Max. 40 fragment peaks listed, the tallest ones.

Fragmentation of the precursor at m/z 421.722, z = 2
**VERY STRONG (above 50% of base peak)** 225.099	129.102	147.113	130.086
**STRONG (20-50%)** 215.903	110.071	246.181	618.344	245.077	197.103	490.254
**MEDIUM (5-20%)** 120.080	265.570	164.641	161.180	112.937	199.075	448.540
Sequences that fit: {"SHKDEVK": "98%"}
Formula: C35H59N11O13
Theoretical neutral mass: 841.4294 Da
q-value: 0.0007
Taxon: Methanocaldococcus jannaschii
Precursor neutral mass: 841.429 Da
Residues the ladder does not order: S1-H2, D4-E5
Annotated peaks:
b2 225.099
y1-H2O 129.102
y1 147.113
y1-NH3 130.086
immonium H 110.071
y2 246.181
y5 618.344
int DE 245.077
a2 197.103
y4 490.254

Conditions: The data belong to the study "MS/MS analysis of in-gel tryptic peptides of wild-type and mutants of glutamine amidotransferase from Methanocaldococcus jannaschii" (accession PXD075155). In terms of species, the sample is from Methanocaldococcus jannaschii. The sample: material: purified recombinant glutamine amidotransferase, in-gel tryptic peptides; genotype: D110N substitution. Digestion was done with trypsin. Tandem mass spectra were obtained on Q Exactive HF.